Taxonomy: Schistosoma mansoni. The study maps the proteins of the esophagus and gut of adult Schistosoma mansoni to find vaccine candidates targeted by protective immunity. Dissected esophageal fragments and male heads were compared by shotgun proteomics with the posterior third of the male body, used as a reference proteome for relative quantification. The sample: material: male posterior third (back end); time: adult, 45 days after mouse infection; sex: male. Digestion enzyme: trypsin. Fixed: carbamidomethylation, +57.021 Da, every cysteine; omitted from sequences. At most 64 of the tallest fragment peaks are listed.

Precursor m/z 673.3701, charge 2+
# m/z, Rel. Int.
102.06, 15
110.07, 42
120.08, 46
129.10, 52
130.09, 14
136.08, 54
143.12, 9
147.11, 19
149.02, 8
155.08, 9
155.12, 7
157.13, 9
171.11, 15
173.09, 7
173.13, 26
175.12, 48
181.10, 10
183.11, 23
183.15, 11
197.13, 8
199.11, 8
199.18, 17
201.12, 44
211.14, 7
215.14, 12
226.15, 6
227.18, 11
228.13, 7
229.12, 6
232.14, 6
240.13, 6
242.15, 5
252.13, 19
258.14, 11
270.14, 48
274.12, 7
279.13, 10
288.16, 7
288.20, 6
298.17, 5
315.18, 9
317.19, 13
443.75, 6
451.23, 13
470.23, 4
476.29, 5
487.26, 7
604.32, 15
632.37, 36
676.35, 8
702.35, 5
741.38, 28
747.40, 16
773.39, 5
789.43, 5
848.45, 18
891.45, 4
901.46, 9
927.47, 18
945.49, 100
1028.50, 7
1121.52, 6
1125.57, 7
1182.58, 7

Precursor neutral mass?
A neutral mass of 1344.726 Da follows from (m/z − 1.00728) × 2.

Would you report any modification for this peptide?
No modification to report.

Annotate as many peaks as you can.
  175.12 y_1
  476.29 y_4
  632.37 y_6
  747.40 y_7
  848.45 y_8
  945.49 y_9
  201.12 b_2
  288.16 b_3
  183.11 b_2-H2O
  270.14 b_3-H2O
  173.13 a_2
  240.13 GVT-H2O internal
  258.14 GVT internal
  298.17 SLP internal
  470.23 PTDGV internal

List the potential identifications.
LSSLPTDGVTTVR (99%)

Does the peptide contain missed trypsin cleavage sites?
No missed cleavages.

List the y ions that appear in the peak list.
y1, y4, y6, y7, y8 and y9.

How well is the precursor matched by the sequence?
+0.6 ppm, based on a calculated m/z of 673.3697.